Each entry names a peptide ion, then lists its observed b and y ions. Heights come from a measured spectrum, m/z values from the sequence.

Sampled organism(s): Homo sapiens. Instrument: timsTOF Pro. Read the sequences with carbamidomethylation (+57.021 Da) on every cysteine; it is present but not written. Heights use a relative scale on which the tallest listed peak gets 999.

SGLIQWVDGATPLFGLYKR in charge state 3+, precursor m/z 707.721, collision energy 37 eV
258.145:619 b3
636.383:858 y5
669.364:256 y12^2
718.898:628 y13^2
783.451:742 y6
875.967:999 y15^2
956.484:566 b9
993.588:734 y8
1094.636:336 y9
1337.721:460 y12
1436.790:433 y13

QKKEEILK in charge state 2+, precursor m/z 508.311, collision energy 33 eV
257.161:518 b2
260.197:999 y2
631.366:598 y5
643.341:598 b5
756.425:503 b6
759.461:685 y6
869.509:671 b7
887.556:226 y7

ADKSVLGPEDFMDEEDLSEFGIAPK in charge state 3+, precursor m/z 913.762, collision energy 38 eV
315.203:823 y3
402.198:953 b4
501.267:888 b5
603.306:583 y11^2
614.351:564 b6
632.377:629 y6
645.805:703 b12^2
671.372:592 b7
703.319:897 b13^2
725.341:906 y13^2
761.419:777 y7
767.840:398 b14^2
768.425:703 b8
832.361:731 b15^2
848.451:786 y8
889.875:759 b16^2
897.468:194 b9
961.535:731 y9
989.933:999 b18^2
1012.495:759 b10
1076.562:389 y10
1156.499:435 b21^2
1205.605:398 y11
1248.560:518 b23^2
1290.604:204 b12

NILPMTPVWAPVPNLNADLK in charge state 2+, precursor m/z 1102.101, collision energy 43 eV
341.218:653 b3
438.271:913 b4
560.304:519 y5
670.359:384 b6
673.388:999 y6
866.480:970 b8
884.484:586 y8
1052.560:788 b9
1080.605:442 y10
1123.597:490 b10
1151.642:596 y11
1337.721:471 y12
1533.842:730 y14